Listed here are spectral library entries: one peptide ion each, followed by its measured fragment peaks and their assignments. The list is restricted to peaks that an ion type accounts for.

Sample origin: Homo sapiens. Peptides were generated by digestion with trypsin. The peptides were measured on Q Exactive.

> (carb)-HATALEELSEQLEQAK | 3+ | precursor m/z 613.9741
BEGIN PEAKS
mz:147.113 int:2 [y1]
mz:181.072 int:2 [b1]
mz:201.124 int:1 [y2-NH3]
mz:215.139 int:1 [internal-LE-CO]
mz:217.081 int:2 [internal-SE]
mz:218.150 int:3 [y2]
mz:240.098 int:2 [internal-EQ-H2O]
mz:243.135 int:2 [internal-LE]
mz:252.109 int:3 [b2]
mz:258.107 int:2 [internal-EQ]
mz:327.132 int:1 [internal-SEQ-H2O]
mz:329.183 int:4 [y3-NH3]
mz:345.140 int:3 [internal-SEQ]
mz:346.209 int:4 [y3]
mz:349.693 int:2 [y6-H2O++]
mz:353.153 int:2 [b3]
mz:406.182 int:16 [b4-H2O]
mz:424.193 int:19 [b4]
mz:457.241 int:6 [y4-H2O]
mz:475.251 int:14 [y4]
mz:537.279 int:19 [b5]
mz:588.338 int:25 [y5]
mz:666.321 int:40 [b6]
mz:699.365 int:21 [y6-NH3]
mz:716.390 int:26 [y6]
mz:795.366 int:74 [b7]
mz:845.440 int:39 [y7]
mz:932.471 int:100 [y8]
END PEAKS
Estimated confidence: 0.90

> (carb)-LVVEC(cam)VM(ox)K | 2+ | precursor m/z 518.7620
BEGIN PEAKS
mz:129.102 int:11 [a1]
mz:147.112 int:1 [y1]
mz:157.097 int:15 [b1]
mz:201.124 int:2 [internal-VE-CO]
mz:228.170 int:2 [a2]
mz:229.119 int:2 [internal-VE]
mz:230.150 int:3 [y2-CH4SO]
mz:256.166 int:13 [b2]
mz:290.081 int:2 [internal-EC(cam)]
mz:294.148 int:10 [y2]
mz:329.218 int:1 [y3-CH4SO]
mz:355.233 int:3 [b3]
mz:371.138 int:3 [internal-VEC(cam)-H2O]
mz:389.148 int:11 [internal-VEC(cam)]
mz:393.218 int:5 [y3]
mz:489.250 int:16 [y4-CH4SO]
mz:553.246 int:23 [y4]
mz:618.292 int:39 [y5-CH4SO]
mz:682.289 int:50 [y5]
mz:717.360 int:100 [y6-CH4SO]
mz:781.357 int:88 [y6]
mz:816.428 int:48 [y7-CH4SO]
mz:880.431 int:29 [y7]
END PEAKS
Estimated confidence: 0.85

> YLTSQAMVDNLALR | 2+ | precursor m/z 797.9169
BEGIN PEAKS
mz:136.076 int:3 [imm. Y]
mz:175.119 int:1 [y1]
mz:249.160 int:9 [a2]
mz:277.154 int:5 [b2]
mz:317.145 int:1 [internal-TSQ]
mz:359.241 int:2 [y3]
mz:378.204 int:2 [b3]
mz:586.367 int:21 [y5]
mz:701.397 int:19 [y6]
mz:800.463 int:33 [y7]
mz:931.502 int:64 [y8]
mz:1002.542 int:94 [y9]
mz:1113.574 int:19 [y10-NH3]
mz:1130.592 int:36 [y10]
mz:1217.631 int:67 [y11]
mz:1318.684 int:100 [y12]
END PEAKS
Estimated confidence: 0.99

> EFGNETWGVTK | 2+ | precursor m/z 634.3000
BEGIN PEAKS
mz:120.081 int:5 [imm. F]
mz:129.103 int:2 [y1-H2O]
mz:130.086 int:1 [y1-NH3]
mz:147.113 int:3 [y1]
mz:159.092 int:1 [imm. W]
mz:172.072 int:2 [internal-GN]
mz:230.150 int:2 [y2-H2O]
mz:248.161 int:15 [y2]
mz:249.124 int:18 [a2]
mz:259.108 int:11 [b2-H2O]
mz:277.118 int:1 [b2]
mz:288.134 int:2 [internal-TW]
mz:301.114 int:2 [internal-GNE]
mz:345.154 int:2 [internal-TWG]
mz:347.230 int:4 [y3]
mz:404.251 int:28 [y4]
mz:430.172 int:5 [b4-H2O]
mz:444.226 int:2 [internal-TWGV]
mz:559.214 int:9 [b5-H2O]
mz:590.331 int:49 [y5]
mz:691.377 int:50 [y6]
mz:802.414 int:23 [y7-H2O]
mz:820.420 int:36 [y7]
mz:934.468 int:19 [y8]
mz:991.483 int:100 [y9]
END PEAKS
Estimated confidence: 0.99